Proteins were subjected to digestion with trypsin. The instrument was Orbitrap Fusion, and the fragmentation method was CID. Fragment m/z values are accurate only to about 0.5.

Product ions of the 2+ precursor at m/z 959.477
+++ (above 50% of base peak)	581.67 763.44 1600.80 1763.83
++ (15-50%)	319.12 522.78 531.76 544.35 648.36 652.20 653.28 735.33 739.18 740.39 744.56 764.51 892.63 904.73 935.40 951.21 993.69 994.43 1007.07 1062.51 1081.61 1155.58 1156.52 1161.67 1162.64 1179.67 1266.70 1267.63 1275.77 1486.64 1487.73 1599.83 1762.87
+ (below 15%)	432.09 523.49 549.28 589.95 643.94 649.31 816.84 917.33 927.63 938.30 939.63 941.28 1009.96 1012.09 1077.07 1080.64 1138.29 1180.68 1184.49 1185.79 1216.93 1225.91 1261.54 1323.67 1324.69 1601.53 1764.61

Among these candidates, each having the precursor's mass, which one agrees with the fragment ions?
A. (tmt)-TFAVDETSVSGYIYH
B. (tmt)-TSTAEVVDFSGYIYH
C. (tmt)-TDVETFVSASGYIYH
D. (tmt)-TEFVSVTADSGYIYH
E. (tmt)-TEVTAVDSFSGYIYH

A, that is, (tmt)-TFAVDETSVSGYIYH. For the b and y ions, the match counts are 17 for A, 12 for B, 10 for C, 12 for D and 11 for E.

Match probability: 99%
Peak assignments:
m/z 319.12: y2
m/z 432.09: y3
m/z 652.20: y5
m/z 1155.58: y10
m/z 549.28: b3
m/z 648.36: b4
m/z 763.44: b5
m/z 1080.64: b8
m/z 1179.67: b9
m/z 1266.70: b10
m/z 1323.67: b11
m/z 1486.64: b12
m/z 1599.83: b13
m/z 1762.87: b14
m/z 1062.51: b8-18
m/z 1161.67: b9-18
m/z 764.51: b5 isotope
m/z 1180.68: b9 isotope
m/z 1487.73: b12 isotope